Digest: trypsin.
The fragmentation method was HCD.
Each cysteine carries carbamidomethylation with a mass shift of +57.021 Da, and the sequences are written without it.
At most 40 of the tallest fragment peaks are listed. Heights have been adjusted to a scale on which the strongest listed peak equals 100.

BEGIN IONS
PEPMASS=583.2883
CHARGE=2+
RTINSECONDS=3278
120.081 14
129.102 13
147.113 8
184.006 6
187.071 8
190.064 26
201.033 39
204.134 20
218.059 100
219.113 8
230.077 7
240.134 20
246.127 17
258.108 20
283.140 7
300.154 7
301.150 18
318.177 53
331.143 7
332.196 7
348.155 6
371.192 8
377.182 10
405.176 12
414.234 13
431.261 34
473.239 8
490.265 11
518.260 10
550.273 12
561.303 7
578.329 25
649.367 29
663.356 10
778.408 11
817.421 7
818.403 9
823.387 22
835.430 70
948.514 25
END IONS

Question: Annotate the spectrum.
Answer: 147.113 = y1 +K, 204.134 = y2 +G, 318.177 = y3 +N, 431.261 = y4 +L, 578.329 = y5 +F, 649.367 = y6 +A, 778.408 = y7 +E, 835.430 = y8 +G, 948.514 = y9 +L, 218.059 = b2 +GC, 331.143 = b3 +L, 129.102 = y1-18, 301.150 = y3-17, 414.234 = y4-17, 561.303 = y5-17, 817.421 = y8-18, 818.403 = y8-17, 190.064 = a2, 187.071 = int(GE), 219.113 = int(AF), 258.108 = int(GEA), 300.154 = int(LGE), 332.196 = int(AFL), 348.155 = int(EAF), 371.192 = int(LGEA), 405.176 = int(GEAF), 120.081 = F immonium

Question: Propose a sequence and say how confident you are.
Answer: GCLGEAFLNGK
P(correct): 99%

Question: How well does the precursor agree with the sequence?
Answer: +2.0 ppm, based on a calculated m/z of 583.2871.

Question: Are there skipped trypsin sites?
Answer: Missed cleavages: none.

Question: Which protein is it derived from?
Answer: Laminin subunit alpha-1 (LAMA1, P25391), residues 2270 to 2280.

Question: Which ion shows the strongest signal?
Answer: m/z: 218.059 | Ion: b2 | Description: the first 2 residues (GC), charge 1+